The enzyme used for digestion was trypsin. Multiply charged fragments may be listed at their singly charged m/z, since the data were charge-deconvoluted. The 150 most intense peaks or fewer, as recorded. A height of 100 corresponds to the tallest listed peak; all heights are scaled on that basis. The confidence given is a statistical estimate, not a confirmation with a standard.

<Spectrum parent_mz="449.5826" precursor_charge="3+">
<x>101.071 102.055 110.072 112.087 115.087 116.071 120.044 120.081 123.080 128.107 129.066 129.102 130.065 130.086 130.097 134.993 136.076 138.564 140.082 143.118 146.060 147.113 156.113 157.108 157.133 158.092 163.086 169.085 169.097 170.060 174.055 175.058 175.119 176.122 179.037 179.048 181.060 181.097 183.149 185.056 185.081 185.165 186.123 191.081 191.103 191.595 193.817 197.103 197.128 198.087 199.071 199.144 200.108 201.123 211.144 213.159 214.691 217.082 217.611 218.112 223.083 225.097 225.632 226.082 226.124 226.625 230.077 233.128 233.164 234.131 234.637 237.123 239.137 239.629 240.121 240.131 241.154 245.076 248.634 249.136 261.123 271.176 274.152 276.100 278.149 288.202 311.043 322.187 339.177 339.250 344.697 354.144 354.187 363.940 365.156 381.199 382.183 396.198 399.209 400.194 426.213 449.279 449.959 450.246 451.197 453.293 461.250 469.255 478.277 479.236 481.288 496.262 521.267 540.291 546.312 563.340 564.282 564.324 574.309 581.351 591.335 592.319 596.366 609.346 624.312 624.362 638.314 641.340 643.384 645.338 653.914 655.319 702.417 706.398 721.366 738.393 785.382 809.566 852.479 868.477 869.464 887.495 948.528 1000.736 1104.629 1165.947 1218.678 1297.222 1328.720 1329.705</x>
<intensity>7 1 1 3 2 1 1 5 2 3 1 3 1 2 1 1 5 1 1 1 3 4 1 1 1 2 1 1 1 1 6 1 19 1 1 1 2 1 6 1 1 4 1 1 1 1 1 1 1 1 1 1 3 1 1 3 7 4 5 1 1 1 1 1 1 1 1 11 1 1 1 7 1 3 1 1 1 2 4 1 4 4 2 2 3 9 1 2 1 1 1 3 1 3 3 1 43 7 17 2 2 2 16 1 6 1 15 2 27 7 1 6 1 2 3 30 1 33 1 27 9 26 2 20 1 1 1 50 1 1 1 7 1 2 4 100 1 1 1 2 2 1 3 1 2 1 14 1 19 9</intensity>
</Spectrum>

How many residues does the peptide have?
It has 10 residues.

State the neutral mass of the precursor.
Neutral mass = 3 × (m/z − 1.00728) = 1345.726 Da.

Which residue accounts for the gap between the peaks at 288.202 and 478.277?
They sit 190.075 apart, and that matches tryptophan (W) with oxidation to kynurenine (residue mass 190.074).

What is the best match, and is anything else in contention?
QNRPIPYW(kyn)IR
Confidence in the match: fairly confident

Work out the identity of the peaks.
  175.12 y1
  288.20 y2
  478.28 y3
  641.34 y4
  738.39 y5
  948.53 y7
  1104.63 y8
  1218.68 y9
  399.21 b3
  200.11 b3^2
  496.26 b4
  248.63 b4^2
  609.35 b5
  706.40 b6
  869.46 b7
  157.11 y1-18
  158.09 y1-17
  271.18 y2-17
  461.25 y3-17
  624.31 y4-17
  721.37 y5-17
  225.10 b2-18
  226.08 b2-17
  381.20 b3-18
  382.18 b3-17
  191.10 b3-18^2
  191.60 b3-17^2
  479.24 b4-17
  239.63 b4-18^2
  240.12 b4-17^2
  591.34 b5-18
  592.32 b5-17
  344.70 b6-18^2
  521.27 b8-18^2
  101.07 a1
  581.35 a5
  183.15 internal PI-28
  211.14 internal PI
  233.13 internal PY-28
  261.12 internal PY
  354.14 internal YW(kyn)
  451.20 internal PYW(kyn)
  481.29 internal NRPI
  564.28 internal IPYW(kyn)
  112.09 imm. R-17
  136.08 imm. Y
  176.12 y1 13C
  234.13 internal PY-28 13C
  240.13 b4-18^2 13C
  249.14 b4^2 13C